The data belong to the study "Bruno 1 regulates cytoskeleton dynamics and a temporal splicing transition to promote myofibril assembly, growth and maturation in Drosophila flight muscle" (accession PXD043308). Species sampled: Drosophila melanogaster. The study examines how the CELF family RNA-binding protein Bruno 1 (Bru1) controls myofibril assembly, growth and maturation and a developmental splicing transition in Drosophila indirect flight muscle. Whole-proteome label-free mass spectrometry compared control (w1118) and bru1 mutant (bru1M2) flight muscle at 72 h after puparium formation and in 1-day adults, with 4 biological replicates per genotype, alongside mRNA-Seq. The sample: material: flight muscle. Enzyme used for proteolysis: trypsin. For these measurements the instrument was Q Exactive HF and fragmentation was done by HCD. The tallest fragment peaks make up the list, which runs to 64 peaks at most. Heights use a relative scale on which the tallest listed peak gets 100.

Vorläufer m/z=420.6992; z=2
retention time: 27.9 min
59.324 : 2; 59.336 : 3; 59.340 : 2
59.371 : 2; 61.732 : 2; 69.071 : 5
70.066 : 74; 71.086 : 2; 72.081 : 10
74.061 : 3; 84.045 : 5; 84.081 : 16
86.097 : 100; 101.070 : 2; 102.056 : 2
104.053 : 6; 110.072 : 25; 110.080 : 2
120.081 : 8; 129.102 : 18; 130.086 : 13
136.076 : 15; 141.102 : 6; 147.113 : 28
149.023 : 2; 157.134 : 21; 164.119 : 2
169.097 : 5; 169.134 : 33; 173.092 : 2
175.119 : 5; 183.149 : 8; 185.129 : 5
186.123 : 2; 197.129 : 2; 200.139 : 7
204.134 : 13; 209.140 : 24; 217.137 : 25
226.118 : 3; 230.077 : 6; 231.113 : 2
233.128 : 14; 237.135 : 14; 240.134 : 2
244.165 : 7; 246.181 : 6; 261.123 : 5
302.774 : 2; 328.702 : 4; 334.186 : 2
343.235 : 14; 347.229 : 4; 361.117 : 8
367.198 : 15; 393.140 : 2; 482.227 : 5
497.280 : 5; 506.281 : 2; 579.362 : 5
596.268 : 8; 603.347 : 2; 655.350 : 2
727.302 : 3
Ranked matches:
* IMNDYGK | very strong, 99%
Mods: none; Chemical formula: C36H57N9O12S; Precursor error: -1.1 ppm; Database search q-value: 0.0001; Neutral mass: 839.384 Da; Residues the ladder does not order: none
Ions assigned:
84.081 Imm-K-NH3
86.097 Imm-L/I
104.053 Imm-M
129.102 y1-H2O
130.086 y1-NH3
136.076 Imm-Y
147.113 y1
186.123 y2-H2O
204.134 y2
217.137 a2
361.117 internal MND
367.198 y3
393.140 internal NDY
482.227 y4
596.268 y5
727.302 y6